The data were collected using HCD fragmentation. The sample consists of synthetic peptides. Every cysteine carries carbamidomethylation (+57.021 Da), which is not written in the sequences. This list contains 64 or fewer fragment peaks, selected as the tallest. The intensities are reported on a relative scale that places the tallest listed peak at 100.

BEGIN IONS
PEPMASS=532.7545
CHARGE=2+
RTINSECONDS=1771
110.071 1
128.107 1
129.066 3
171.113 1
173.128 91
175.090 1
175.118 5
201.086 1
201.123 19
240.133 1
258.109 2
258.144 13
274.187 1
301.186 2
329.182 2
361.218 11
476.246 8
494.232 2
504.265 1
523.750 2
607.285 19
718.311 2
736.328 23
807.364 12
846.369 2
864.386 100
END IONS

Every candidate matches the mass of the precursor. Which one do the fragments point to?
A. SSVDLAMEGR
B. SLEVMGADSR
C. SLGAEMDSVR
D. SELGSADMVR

Best fit: C
Series b and y, matched ions: 1 for A, 3 for B, 11 for C and 2 for D.

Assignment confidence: 99%
Annotated peaks: y8 (864.386), a2 (173.128), y6 (736.328), y5 (607.285), b2 (201.123), b3 (258.144), y7 (807.364), y3 (361.218), y4 (476.246), y1 (175.118), internal GA (129.066), y6-H2O (718.311), internal GAE (258.109), b4 (329.182), y8-H2O (846.369), parent-H2O^2 (523.750), a4 (301.186), internal AE (201.086), internal LG (171.113), y2 (274.187), b3-H2O (240.133)